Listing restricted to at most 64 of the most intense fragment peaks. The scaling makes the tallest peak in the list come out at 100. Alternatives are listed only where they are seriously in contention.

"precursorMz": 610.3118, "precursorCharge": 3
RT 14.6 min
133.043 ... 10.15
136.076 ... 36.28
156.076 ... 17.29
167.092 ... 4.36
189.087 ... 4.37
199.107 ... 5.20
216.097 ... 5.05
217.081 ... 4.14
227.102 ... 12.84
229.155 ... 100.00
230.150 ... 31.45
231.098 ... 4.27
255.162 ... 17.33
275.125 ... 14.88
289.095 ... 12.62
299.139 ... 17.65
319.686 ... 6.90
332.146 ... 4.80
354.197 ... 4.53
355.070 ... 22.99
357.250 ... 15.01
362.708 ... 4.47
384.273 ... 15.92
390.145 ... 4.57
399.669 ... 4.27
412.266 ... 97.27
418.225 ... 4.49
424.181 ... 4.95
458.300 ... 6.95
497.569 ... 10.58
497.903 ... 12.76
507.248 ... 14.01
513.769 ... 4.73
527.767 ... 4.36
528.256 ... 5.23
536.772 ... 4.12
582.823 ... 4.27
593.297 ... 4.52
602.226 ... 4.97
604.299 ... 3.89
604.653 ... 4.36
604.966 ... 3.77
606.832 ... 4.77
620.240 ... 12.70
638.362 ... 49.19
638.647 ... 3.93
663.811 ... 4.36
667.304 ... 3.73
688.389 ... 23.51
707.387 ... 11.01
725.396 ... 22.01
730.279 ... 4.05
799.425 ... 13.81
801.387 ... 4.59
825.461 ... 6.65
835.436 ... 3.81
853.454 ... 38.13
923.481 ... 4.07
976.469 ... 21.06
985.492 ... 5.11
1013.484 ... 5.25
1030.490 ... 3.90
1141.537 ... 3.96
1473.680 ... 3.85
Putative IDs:
  GRVVPESQC[Carbamidomethyl]QTETKPL (99%)
Elemental formula: C76H129N23O27S; Calculated monoisotopic mass: 1827.9149 Da; Matched intensity: 72%; Backbone bonds with an ion: 10 of 15; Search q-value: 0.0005; Source protein: ADAMTS-like protein 2 (Adamtsl2, Q7TSK7); Protein positions: 775-790; Taxon: Mus musculus; Precursor neutral mass: 1827.914 Da
Interpreted peaks:
133.043  imm C(cam)
189.087  internal-ES-CO
199.107  internal-PE-CO
216.097  internal-SQ
217.081  internal-ES
227.102  internal-PE
229.155  y2
230.150  internal-TK
231.098  internal-TE
255.162  b5^2+
289.095  internal-QC[Carbamidomethyl]
319.686  b6^2+
332.146  internal-TET
354.197  b7-H2O^2+
357.250  y3
384.273  a4
390.145  internal-C[Carbamidomethyl]QT
412.266  b4
418.225  b8-H2O^2+
458.300  y4
507.248  b9^2+
602.226  internal-PESQC[Carbamidomethyl]
638.362  b6
688.389  y6
707.387  b7-H2O
725.396  b7
730.279  internal-PESQC[Carbamidomethyl]Q
799.425  y7-NH3
825.461  a8
835.436  b8-H2O
853.454  b8
976.469  y8
985.492  a9
1013.484  b9
1141.537  b10

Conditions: Sampled organism(s): Mus musculus. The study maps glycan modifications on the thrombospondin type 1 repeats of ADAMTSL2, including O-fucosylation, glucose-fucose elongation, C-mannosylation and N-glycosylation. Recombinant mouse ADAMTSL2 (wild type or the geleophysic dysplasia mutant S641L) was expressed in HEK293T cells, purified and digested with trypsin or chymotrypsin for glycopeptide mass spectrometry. Sample details: strain: HEK293T (expression host); material: purified recombinant ADAMTSL2-Myc-6xHis protein. The enzyme used for digestion was chymotrypsin. The instrument was Q Exactive, and the fragmentation method was HCD.